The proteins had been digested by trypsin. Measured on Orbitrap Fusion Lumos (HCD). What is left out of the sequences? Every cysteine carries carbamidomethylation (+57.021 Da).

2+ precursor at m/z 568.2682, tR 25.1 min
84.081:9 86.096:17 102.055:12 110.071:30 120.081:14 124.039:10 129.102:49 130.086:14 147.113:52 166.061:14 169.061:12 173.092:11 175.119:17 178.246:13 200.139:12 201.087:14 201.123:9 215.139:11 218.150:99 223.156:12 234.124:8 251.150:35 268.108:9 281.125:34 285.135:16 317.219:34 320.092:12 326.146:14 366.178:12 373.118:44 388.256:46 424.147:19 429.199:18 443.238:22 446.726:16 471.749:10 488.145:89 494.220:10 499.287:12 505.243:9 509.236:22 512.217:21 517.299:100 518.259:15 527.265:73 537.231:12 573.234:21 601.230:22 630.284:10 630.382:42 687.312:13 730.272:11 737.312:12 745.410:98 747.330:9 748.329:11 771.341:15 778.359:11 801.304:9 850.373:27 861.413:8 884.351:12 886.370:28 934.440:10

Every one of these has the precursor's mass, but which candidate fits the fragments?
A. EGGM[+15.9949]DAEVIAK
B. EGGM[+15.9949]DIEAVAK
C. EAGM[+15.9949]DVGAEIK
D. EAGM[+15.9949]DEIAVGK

B, sequence EGGM[+15.9949]DIEAVAK. Count the b and y ions that match: 5 for A, 8 for B, 3 for C and 2 for D.

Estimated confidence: high, 99%
Explained peaks:
imm. K-NH3 84.081
imm. L/I 86.096
a1 102.055
y1-H2O 129.102
y1-NH3 130.086
y1 147.113
b2-H2O 169.061
int(EA-CO) 173.092
y2-H2O 200.139
int(EA) 201.087
y2-NH3 201.123
y2 218.150
y3 317.219
int(GM[+15.9949]D) 320.092
b4-H2O 373.118
y4 388.256
int(DIEA) 429.199
y8++ 446.726
b5-H2O 488.145
y5-H2O 499.287
y5 517.299
b6-H2O 601.230
y6 630.382
b7-H2O 730.272
y7 745.410
b8-H2O 801.304